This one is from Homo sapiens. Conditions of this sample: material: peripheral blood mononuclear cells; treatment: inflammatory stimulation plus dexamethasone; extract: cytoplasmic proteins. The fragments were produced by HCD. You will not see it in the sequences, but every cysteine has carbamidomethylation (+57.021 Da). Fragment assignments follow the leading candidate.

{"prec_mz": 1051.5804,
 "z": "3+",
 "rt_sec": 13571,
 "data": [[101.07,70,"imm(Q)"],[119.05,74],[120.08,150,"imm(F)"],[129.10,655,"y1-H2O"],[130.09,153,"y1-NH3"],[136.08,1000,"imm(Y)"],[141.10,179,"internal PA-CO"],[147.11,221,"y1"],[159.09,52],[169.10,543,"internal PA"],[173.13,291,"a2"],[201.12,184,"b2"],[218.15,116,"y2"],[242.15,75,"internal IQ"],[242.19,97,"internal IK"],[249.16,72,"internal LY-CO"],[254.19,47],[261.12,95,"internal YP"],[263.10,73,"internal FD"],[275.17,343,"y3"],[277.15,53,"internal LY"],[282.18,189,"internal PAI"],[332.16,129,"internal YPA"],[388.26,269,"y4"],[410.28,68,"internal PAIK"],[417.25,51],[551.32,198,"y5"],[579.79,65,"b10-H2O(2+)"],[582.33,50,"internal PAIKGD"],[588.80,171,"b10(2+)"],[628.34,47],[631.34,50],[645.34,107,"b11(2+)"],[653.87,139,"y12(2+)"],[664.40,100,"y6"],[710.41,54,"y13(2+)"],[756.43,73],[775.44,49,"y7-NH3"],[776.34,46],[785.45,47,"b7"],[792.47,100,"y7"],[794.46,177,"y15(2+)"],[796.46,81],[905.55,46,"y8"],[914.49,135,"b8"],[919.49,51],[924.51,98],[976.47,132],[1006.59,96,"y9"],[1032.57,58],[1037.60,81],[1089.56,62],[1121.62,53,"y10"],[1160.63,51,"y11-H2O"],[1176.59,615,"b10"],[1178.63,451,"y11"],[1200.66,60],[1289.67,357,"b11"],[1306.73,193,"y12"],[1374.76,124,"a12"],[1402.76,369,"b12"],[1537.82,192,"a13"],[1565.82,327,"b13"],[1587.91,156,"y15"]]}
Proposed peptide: SLSIDRLEFDLLYPAIKGDTIQLYLGAK
Assignment confidence: near certain
Elemental formula: C146H234N34O43; Monoisotopic mass: 3151.7169 Da; Backbone bonds with an ion: 20 of 27; Protein's organism: Homo sapiens; Neutral mass: 3151.719 Da